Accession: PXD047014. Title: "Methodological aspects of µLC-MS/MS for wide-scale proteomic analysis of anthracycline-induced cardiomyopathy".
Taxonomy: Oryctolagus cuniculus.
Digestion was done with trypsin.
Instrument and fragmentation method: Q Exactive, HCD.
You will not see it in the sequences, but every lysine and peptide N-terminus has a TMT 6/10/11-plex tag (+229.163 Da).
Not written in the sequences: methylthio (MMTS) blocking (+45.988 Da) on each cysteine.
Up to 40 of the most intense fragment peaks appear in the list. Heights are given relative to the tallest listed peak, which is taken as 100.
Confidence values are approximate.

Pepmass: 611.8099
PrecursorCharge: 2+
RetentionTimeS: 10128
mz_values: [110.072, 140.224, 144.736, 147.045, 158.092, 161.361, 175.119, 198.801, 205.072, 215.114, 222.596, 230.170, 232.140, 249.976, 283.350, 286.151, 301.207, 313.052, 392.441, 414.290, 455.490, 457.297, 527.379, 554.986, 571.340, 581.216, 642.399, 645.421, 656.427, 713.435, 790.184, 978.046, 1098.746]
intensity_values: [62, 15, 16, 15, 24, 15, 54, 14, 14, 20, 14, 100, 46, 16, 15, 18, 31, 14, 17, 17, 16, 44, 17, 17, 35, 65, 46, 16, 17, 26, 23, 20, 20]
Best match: ALLDACEGR
Est. probability: 0.99
Not ruled out: n/a
Mods: only the fixed ones | Monoisotopic mass: 1221.6049 Da | Intensity explained: 50% | Cleavages seen: 7 of 8 | Protein's organism: Oryctolagus cuniculus | Order not shown by the fragments: C6-E7
Ion assignments: {"158.092": "y1-NH3", "175.119": "y1", "215.114": "y2-NH3", "230.170": "tag ion", "232.140": "y2", "301.207": "b1", "414.290": "b2", "527.379": "b3", "581.216": "y5", "642.399": "b4", "713.435": "b5"}